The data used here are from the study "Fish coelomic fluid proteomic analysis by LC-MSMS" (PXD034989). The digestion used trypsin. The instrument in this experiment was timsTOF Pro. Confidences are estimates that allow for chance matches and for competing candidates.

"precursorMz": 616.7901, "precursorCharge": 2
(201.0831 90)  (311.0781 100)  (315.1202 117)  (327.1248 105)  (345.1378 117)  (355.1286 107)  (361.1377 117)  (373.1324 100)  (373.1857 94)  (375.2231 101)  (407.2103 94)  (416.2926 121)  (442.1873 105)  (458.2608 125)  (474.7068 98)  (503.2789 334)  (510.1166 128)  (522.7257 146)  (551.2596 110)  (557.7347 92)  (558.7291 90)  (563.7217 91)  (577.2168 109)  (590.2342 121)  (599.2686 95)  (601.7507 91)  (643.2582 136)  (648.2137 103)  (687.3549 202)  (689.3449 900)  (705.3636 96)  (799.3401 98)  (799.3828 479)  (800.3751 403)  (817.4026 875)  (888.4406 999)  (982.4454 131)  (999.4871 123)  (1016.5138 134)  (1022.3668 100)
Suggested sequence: DTQAQADGAEVK - 99%
Mods: none
Theoretical neutral mass: 1231.5681 Da
Mass error: -2.0 ppm
Bonds covered: 5 of 11
Measured neutral mass: 1231.566 Da
Stretches of unproven order: D1-Q3, A6-D7, G8-A9, E10-K12
Labelled peaks:
y3	375.2231
y5	503.2789
y7	689.3449
y8	817.4026
y9	888.4406
b3	345.1378
y8-NH3	800.3751
internal DGAE	373.1324